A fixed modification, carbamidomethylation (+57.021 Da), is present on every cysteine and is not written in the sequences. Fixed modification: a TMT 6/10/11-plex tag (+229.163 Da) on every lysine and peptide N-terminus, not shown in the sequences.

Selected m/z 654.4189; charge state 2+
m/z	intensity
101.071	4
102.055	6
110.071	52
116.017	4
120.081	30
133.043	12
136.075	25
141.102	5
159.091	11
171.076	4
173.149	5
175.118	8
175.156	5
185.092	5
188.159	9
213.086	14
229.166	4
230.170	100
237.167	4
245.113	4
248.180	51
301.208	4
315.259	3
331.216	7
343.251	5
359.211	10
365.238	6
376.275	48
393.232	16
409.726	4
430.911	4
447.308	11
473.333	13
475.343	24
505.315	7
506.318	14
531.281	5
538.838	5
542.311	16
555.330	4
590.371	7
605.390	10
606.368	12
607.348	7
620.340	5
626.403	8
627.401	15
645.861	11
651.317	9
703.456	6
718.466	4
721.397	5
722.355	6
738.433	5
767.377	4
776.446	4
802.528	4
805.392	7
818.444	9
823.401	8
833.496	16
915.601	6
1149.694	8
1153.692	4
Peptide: YLVLDVK
Posterior probability: 99%
Intensity explained: 38% | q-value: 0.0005 | Observed mass: 1306.823 Da | Residues whose order the peaks leave open: none
Peaks accounted for:
101.071	4	unknown
102.055	6	unknown
110.071	52	unknown
116.017	4	unknown
120.081	30	unknown
133.043	12	unknown
136.075	25	immonium Y
141.102	5	unknown
159.091	11	unknown
171.076	4	unknown
173.149	5	unknown
175.118	8	unknown
175.156	5	unknown
185.092	5	unknown
188.159	9	unknown
213.086	14	unknown
229.166	4	unknown
230.170	100	whole tag
237.167	4	unknown
245.113	4	unknown
248.180	51	unknown
301.208	4	unknown
315.259	3	unknown
331.216	7	unknown
343.251	5	unknown
359.211	10	unknown
365.238	6	a1
376.275	48	y1
393.232	16	b1
409.726	4	unknown
430.911	4	unknown
447.308	11	unknown
473.333	13	unknown
475.343	24	y2
505.315	7	unknown
506.318	14	b2
531.281	5	unknown
538.838	5	unknown
542.311	16	unknown
555.330	4	unknown
590.371	7	y3
605.390	10	b3
606.368	12	unknown
607.348	7	unknown
620.340	5	unknown
626.403	8	unknown
627.401	15	unknown
645.861	11	unknown
651.317	9	unknown
703.456	6	y4
718.466	4	b4
721.397	5	unknown
722.355	6	unknown
738.433	5	unknown
767.377	4	unknown
776.446	4	unknown
802.528	4	y5
805.392	7	unknown
818.444	9	unknown
823.401	8	unknown
833.496	16	b5
915.601	6	y6
1149.694	8	unknown
1153.692	4	unknown

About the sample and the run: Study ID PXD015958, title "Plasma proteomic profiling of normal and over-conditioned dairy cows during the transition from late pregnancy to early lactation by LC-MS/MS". The analysed material came from Bos taurus. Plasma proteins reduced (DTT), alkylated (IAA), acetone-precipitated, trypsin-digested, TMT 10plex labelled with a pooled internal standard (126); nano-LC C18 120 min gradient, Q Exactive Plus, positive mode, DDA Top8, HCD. Conditions of this sample: strain: Holstein; material: blood plasma. Protease used: trypsin. Note that the instrument was Q Exactive Plus.